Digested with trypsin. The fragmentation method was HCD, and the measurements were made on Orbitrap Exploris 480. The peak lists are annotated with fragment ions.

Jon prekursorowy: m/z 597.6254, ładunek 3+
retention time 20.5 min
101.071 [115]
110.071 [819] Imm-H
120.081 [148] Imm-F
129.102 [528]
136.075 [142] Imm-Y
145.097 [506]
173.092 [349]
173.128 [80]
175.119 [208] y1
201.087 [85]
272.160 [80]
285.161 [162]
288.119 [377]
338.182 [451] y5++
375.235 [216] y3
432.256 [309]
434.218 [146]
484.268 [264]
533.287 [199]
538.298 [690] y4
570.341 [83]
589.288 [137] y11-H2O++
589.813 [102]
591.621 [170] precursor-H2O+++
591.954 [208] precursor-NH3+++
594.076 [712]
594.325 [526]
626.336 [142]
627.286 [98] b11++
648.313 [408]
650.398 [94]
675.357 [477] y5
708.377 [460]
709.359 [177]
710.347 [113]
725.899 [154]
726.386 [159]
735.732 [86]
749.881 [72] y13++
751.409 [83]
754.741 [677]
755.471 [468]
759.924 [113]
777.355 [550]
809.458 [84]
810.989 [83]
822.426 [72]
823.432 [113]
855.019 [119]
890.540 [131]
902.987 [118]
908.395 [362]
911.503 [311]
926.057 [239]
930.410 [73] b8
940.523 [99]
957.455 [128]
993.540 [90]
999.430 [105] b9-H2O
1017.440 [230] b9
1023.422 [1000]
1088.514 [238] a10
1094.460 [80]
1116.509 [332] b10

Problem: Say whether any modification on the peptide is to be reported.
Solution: No, there is none to report.

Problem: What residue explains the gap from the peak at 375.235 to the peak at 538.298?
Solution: That is a gap of 163.063, so it matches tyrosine (Y) (residue mass 163.063).

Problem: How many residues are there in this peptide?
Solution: Length: 15 residues.

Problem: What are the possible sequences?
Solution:
- EYFRGGGYSVHYVTR - 99%
Probable second peptide in the scan: TADMEDVMQR, charge 2, m/z 598.26; its peaks: b2 at 173.092, b3 at 288.119, y3 at 434.218, y4 at 533.287, y5 at 648.313, y6 at 777.355, y7 at 908.395, y8 at 1023.422, y9 at 1094.460